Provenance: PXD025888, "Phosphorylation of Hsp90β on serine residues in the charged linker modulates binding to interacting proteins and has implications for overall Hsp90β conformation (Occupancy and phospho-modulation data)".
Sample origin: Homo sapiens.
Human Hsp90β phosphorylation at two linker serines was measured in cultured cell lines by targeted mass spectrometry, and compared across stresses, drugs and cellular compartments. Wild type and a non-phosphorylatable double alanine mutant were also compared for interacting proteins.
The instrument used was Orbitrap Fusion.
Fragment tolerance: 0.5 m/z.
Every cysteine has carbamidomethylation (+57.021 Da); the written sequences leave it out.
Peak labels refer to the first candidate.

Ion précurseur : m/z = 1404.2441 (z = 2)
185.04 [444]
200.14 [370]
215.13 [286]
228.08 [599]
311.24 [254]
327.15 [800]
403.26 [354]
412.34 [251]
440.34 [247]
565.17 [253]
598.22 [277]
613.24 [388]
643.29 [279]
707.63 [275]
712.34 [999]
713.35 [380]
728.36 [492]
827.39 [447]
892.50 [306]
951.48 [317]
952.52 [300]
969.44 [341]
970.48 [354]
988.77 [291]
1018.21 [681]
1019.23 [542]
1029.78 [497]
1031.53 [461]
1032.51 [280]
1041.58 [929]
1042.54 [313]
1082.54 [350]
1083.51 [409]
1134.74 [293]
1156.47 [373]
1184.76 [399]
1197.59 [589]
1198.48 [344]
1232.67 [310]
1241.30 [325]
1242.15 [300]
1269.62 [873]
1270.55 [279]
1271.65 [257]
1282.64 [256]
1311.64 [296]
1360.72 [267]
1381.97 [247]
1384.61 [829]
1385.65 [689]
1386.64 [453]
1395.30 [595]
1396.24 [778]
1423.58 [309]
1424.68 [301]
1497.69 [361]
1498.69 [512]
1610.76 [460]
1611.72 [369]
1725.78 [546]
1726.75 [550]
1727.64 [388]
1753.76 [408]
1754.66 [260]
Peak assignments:
185.04  y1
613.24  y5
712.34  y6
827.39  y7
1041.58  y9
1156.47  y10
1269.62  y11
1384.61  y12
1497.69  y13
1610.76  y14
1725.78  y15
988.77  y17++
1184.76  y21++
1241.30  y22++
228.08  b2
327.15  b3
440.34  b4
598.22  b6
969.44  b9
1082.54  b10
1197.59  b11
728.36  b7-NH3
951.48  b9-H2O
200.14  a2
1282.64  a12
412.34  y3 or a4
1395.30  precursor-H2O++
713.35  y6 iso1
1042.54  y9 iso1
1198.48  b11 iso1
1270.55  y11 iso1
1385.65  y12 iso1
1611.72  y14 iso1
1726.75  y15 iso1
Ranked matches:
* NLVLTGFSHIDLIDLDTIDVSNLNR[+10.0083] [99%]
Modified residues: a heavy SILAC label on R25
Molecular formula: C117[13C]6H201N29[15N]4O41
Explained intensity: 60%
Backbone bonds with an ion: 17 of 24
From protein: SUMO-activating enzyme subunit 2 (UBA2, Q9UBT2)
Position in protein: 35-59
Organism: Homo sapiens
Order not shown by the fragments: N1-L2, T5-G6, F7-S8, T17-I18, S21-N24